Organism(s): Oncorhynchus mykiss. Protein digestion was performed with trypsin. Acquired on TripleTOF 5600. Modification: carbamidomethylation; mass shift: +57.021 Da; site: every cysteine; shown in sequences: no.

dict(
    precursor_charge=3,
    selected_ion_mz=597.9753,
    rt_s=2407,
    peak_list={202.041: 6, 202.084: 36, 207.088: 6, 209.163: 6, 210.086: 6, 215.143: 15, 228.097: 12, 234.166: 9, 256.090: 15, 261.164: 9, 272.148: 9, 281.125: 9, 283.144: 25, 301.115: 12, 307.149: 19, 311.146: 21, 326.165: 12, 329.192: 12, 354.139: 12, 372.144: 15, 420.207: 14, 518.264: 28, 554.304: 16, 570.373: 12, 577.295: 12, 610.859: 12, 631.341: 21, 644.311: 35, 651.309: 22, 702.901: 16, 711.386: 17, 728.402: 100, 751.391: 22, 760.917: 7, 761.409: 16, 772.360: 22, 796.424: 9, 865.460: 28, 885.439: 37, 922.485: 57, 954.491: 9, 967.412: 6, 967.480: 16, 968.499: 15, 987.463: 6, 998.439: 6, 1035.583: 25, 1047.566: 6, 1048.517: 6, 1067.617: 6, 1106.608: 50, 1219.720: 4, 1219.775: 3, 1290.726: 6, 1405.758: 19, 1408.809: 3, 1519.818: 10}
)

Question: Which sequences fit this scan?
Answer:
1. SNADGGAIAIGHPLGASGAR, probability 99%

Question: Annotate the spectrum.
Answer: 202.084 [b2] | 256.090 [b3-NH3] | 301.115 [int. NAD] | 518.264 [y6] | 631.341 [y7] | 702.901 [y16^2] | 711.386 [y8-NH3] | 728.402 [y8] | 751.391 [y17-H2O^2] | 865.460 [y9] | 922.485 [y10] | 1035.583 [y11] | 1106.608 [y12] | 1290.726 [y14] | 1519.818 [y17]

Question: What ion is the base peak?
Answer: That's y8 at m/z 728.402, in other words the last 8 residues (PLGASGAR), charge 1+.

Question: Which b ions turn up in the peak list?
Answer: b2.